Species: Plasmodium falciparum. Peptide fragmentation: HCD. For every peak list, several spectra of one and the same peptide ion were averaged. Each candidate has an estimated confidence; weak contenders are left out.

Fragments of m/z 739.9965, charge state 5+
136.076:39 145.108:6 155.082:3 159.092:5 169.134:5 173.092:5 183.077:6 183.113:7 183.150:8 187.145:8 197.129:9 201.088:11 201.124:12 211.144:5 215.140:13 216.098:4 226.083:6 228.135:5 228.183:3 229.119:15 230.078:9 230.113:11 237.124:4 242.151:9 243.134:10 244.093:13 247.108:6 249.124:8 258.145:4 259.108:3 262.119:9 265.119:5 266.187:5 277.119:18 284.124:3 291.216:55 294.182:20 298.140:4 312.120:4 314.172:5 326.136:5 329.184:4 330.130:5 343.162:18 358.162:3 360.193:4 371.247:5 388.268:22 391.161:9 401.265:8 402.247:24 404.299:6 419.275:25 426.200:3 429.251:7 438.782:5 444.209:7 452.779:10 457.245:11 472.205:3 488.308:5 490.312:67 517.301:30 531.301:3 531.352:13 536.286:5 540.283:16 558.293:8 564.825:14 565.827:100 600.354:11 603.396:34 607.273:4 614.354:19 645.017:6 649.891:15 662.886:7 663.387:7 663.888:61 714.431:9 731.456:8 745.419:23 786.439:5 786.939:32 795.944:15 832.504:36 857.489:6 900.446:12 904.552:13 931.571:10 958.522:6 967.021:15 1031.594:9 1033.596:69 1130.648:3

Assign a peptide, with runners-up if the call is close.
[iTRAQ4plex]-NK[iTRAQ4plex]PLYEPPVYTLNDIEAEFNEVTQLAQK[iTRAQ4plex] (confidence 99%)

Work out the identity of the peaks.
[(136.076, "imm. Y"), (145.108, "tag ion"), (169.134, "PV-CO internal"), (173.092, "EA-CO internal"), (183.077, "EA-H2O internal"), (183.113, "VT-H2O internal"), (183.150, "PL-CO internal"), (187.145, "TL-CO internal"), (197.129, "PV internal"), (201.088, "EA internal"), (201.124, "VT internal"), (211.144, "PL internal"), (215.140, "TL internal"), (216.098, "NE-CO internal"), (226.083, "NE-H2O internal"), (228.135, "LN internal"), (229.119, "DI internal"), (230.078, "ND internal"), (230.113, "TQ internal"), (237.124, "YT-CO internal"), (242.151, "QL internal"), (243.134, "IE internal"), (244.093, "NE internal"), (247.108, "YT-H2O internal"), (249.124, "EF-CO internal"), (259.108, "EF-H2O internal"), (262.119, "FN internal"), (265.119, "YT internal"), (277.119, "EF internal"), (291.216, "y1"), (294.182, "PPV internal"), (312.120, "EAE-H2O internal"), (314.172, "IEA internal"), (329.184, "TLN internal"), (330.130, "EAE internal"), (343.162, "LND internal"), (358.162, "DIE internal"), (360.193, "PVY internal"), (371.247, "b4^2+"), (391.161, "EFN internal"), (401.265, "y2-H2O"), (402.247, "y2-NH3"), (419.275, "y2"), (444.209, "TLND internal"), (452.779, "b5^2+"), (457.245, "PPVY internal"), (472.205, "NDIE internal"), (490.312, "y3"), (517.301, "b6^2+"), (531.352, "b2"), (558.293, "PPVYT internal"), (565.827, "b7^2+"), (603.396, "y4"), (614.354, "b8^2+"), (663.888, "b9^2+"), (714.431, "y5-NH3"), (731.456, "y5"), (745.419, "b10^2+"), (786.939, "b11-H2O^2+"), (795.944, "b11^2+"), (832.504, "y6"), (904.552, "b5"), (931.571, "y7"), (967.021, "b14^2+"), (1033.596, "b6"), (1130.648, "b7")]